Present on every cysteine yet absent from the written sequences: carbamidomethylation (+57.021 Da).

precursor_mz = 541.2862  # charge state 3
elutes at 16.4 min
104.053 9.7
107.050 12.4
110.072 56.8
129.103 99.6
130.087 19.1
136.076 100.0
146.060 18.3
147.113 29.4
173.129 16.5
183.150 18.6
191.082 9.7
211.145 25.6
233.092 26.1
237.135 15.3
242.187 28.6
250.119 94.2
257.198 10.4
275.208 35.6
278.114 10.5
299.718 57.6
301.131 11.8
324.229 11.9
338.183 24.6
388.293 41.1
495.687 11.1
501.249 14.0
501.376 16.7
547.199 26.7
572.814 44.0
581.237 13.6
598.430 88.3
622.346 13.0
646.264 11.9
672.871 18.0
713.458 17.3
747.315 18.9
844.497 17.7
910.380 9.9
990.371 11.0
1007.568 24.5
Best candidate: NYTVHYMDPIIKK
Confidence in the match: 99%
Modified residues: none
Molecular formula: C75H116N18O20S
Calculated mass: 1620.8334 Da
Share of listed intensity explained: 86%
Taxon: Plasmodium falciparum
Neutral mass: 1620.837 Da
Order not fixed by the main ion series: N1-Y2
Peak annotations:
104.053 9.7 <M immonium>
107.050 12.4 <?>
110.072 56.8 <H immonium>
129.103 99.6 <y1-H2O>
130.087 19.1 <y1-NH3>
136.076 100.0 <Y immonium>
146.060 18.3 <?>
147.113 29.4 <y1>
173.129 16.5 <?>
183.150 18.6 <PI-CO internal>
191.082 9.7 <?>
211.145 25.6 <PI internal>
233.092 26.1 <?>
237.135 15.3 <VH internal>
242.187 28.6 <IK internal>
250.119 94.2 <a2>
257.198 10.4 <y2-H2O>
275.208 35.6 <y2>
278.114 10.5 <b2>
299.718 57.6 <y5^2>
301.131 11.8 <HY internal>
324.229 11.9 <PII internal>
338.183 24.6 <TVH internal>
388.293 41.1 <y3>
495.687 11.1 <?>
501.249 14.0 <YTVH internal>
501.376 16.7 <y4>
547.199 26.7 <HYMD internal>
572.814 44.0 <y9^2>
581.237 13.6 <?>
598.430 88.3 <y5>
622.346 13.0 <y10^2>
646.264 11.9 <?>
672.871 18.0 <y11^2>
713.458 17.3 <y6>
747.315 18.9 <?>
844.497 17.7 <y7>
910.380 9.9 <?>
990.371 11.0 <?>
1007.568 24.5 <y8>

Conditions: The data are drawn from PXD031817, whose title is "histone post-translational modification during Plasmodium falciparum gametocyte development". Organism: Plasmodium falciparum 3D7. The study characterizes histone post-translational modifications in Plasmodium falciparum gametocytes across development. Histones were extracted from early (day 4, stage II), middle (day 8, stage III-IV) and late (day 12, stage V) gametocytes and analysed by mass spectrometry. The sample: strain: 3D7; material: gametocytes; extract: acid-extracted histones, in-gel digest. Digested with trypsin. The instrument was Q Exactive Plus.